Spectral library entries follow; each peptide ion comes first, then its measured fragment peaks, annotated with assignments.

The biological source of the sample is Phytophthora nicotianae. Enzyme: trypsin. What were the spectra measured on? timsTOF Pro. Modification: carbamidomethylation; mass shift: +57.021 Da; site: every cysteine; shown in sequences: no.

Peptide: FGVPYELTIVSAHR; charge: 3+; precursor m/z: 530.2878
245.08 <6>
342.20 <3>
358.17 <4>
383.22 <6> y3
390.17 <12> int. PYE
392.23 <3> y7++
406.20 <5> int. YEL
413.19 <3>
429.24 <5> y11+++
447.21 <3>
460.31 <5>
462.27 <3>
470.25 <38> y4
475.26 <3>
503.25 <18> int. PYEL
552.29 <3> y5-NH3
569.32 <42> y5
571.35 <3>
586.29 <10>
589.36 <26>
594.84 <12> y10++
604.30 <11> int. PYELT
665.33 <3> a6
671.36 <3>
682.40 <28> y6
686.36 <4>
693.32 <6> b6
699.38 <10>
702.45 <66>
717.39 <6> int. PYELTI
774.38 <8>
783.45 <43> y7
815.53 <53>
889.46 <6> b8-H2O
896.54 <18> y8
944.39 <3>
1025.58 <35> y9
1188.64 <12> y10
1200.65 <4>
1285.70 <100> y11
P(correct): 0.99

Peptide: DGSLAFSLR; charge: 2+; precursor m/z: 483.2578
240.14 <1>
242.08 <2> b3-H2O
260.09 <4> b3
345.17 <2>
355.16 <7> b4-H2O
357.17 <1>
373.18 <2>
375.24 <7> y3
416.73 <3> y8-H2O++
433.21 <2>
441.71 <1>
461.30 <1>
487.28 <2>
505.28 <2> y4-NH3
522.31 <53> y4
526.34 <1>
553.30 <2>
573.27 <1> b6-H2O
576.33 <2>
578.35 <1>
593.34 <100> y5
603.35 <2>
621.36 <2>
629.37 <1>
671.39 <3>
704.36 <2>
706.43 <49> y6
715.41 <3>
739.44 <2>
765.30 <1>
784.46 <1>
793.46 <18> y7
797.41 <4>
843.46 <2>
850.48 <2> y8
852.49 <6>
855.50 <2>
860.47 <6>
887.33 <2>
1194.55 <3>
P(correct): 0.99